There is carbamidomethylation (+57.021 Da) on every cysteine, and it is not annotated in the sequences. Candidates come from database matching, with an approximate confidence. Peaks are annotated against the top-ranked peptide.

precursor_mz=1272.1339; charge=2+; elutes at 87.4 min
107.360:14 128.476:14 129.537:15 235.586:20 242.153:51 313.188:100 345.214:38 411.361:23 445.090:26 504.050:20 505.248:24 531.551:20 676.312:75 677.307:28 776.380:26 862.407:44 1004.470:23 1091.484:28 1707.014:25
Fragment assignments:
y(3) +PTK: 345.214
y(4) +C: 505.248
y(6) +GN: 676.312
y(8) +SV: 862.407
y(10) +AA: 1004.470
b(2) +IQ: 242.153
b(3) +A: 313.188
First choice: IQALQTACPDLQLSAASVGNCPTK (very likely)
PTMs: only the fixed ones
Molecular formula: C106H179N31O37S2
Calculated mass: 2542.2520 Da
Mass error: +0.5 ppm
Cleavages seen: 7 of 23
Observed mass: 2542.253 Da

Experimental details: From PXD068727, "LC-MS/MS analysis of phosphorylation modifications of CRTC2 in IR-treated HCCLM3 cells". The sample analysed here came from Homo sapiens. Sample conditions: strain: HCCLM3; material: cells; treatment: ionizing irradiation; extract: CRTC2 pull-down, tryptic digest. Proteins were digested with trypsin. Spectra were acquired by HCD fragmentation; the instrument was Orbitrap Eclipse.